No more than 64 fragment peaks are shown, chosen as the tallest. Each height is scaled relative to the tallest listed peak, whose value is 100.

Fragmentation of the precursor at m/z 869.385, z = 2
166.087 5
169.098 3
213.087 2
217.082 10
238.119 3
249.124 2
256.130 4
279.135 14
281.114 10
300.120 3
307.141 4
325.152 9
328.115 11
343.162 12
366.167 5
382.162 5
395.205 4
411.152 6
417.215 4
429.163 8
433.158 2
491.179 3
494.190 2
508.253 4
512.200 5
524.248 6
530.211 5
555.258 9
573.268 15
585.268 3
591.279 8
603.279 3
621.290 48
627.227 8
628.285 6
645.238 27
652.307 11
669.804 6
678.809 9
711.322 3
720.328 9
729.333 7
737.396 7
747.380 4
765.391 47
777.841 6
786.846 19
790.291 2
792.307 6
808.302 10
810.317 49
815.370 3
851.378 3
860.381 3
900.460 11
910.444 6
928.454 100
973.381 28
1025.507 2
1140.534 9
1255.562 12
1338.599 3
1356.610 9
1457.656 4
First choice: KEHEGAIYPDN(+0.98)TTDF, probability 99%
Mods: deamidation on N11 | Elemental formula: C76H108N18O29 | Cleavages seen: 11 of 14 | Protein: Ceruloplasmin (CP, P00450) | Order taken from the database: K1-H3, G5-A6
Peak labels: 928.45: b8, 810.32: y7, 765.39: b7, 973.38: y8, 645.24: internal-PDN(+0.98)TTD, 786.85: b14^2, 1255.56: b11, 652.31: b6, 328.12: internal-PDN(+0.98), 900.46: a8, 217.08: internal-N(+0.98)T, 281.11: y2, 1356.61: b12, 1140.53: b10, 720.33: b13-18^2, 678.81: b12^2, 429.16: internal-PDN(+0.98)T, 737.40: a7, 729.33: b13^2, 910.44: b8-18, 777.84: b14-18^2, 669.80: b12-18^2, 524.25: b4, 628.29: b11^2, 792.31: y7-18, 166.09: y1, 382.16: y3, 530.21: internal-PDN(+0.98)TT, 395.21: b3, 1457.66: b13, 747.38: b7-18, 1338.60: b12-18, 860.38: precursor-18^2, 491.18: internal-YPDN(+0.98), 433.16: internal-DN(+0.98)TT, 1025.51: b9, 213.09: internal-PD

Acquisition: The sample derives from Homo sapiens. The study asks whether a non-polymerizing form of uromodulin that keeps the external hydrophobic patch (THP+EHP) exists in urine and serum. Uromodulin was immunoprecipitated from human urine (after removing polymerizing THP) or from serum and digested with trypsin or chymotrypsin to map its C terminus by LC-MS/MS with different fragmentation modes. Sample conditions: method: Orbitrap Fusion Lumos, chymotrypsin digest, EThcD. Protease used: chymotrypsin. MS2 fragmentation method: HCD.